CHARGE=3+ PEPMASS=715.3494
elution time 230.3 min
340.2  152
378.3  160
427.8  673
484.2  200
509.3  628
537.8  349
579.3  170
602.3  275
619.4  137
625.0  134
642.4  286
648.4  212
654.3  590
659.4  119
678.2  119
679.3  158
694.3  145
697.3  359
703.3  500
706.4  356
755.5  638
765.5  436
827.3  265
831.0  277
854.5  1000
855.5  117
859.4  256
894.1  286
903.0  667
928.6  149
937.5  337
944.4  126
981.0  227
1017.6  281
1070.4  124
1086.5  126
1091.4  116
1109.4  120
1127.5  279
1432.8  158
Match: (+229.16)-TPTLIVYGDQDPMGSSSF [99%]
Elemental formula: C92[13C]4H147N20[15N]O32S
Precursor mass error: -3.8 ppm
Peptide ends: one end was not made by the enzyme
Order not shown by the fragments: T1-L4, D9-Q10, S16-F18
Fragment annotation:
340.2,y(3)
378.3,b(5)^2
427.8,b(6)^2
484.2,y(5)
509.3,b(7)^2
537.8,b(8)^2
642.4,b(4)
659.4,b(10)^2
694.3,y(7)-H2O
755.5,b(5)
765.5,b(12)^2
827.3,y(8)
831.0,b(13)^2
854.5,b(6)
855.5,b(6) 13C
859.4,b(14)^2
894.1,b(15)-H2O^2
903.0,b(15)^2
937.5,b(16)-H2O^2
981.0,b(17)-H2O^2
1017.6,b(7)
1070.4,y(10)
1109.4,y(11)-H2O
1127.5,y(11)
1432.8,b(11)

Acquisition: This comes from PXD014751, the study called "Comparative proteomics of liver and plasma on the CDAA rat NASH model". Taxonomy: Rattus norvegicus. Sample conditions: strain: Han Wistar (RjHan:WI); time: 12 weeks on diet; diet: CDAA and CSAA animals mixed in one TMT plex. The peptides come from proteins digested with trypsin. Fragmentation was carried out by CID, with Orbitrap Fusion Lumos as the instrument. Expect fragment mass errors of up to 0.5 m/z.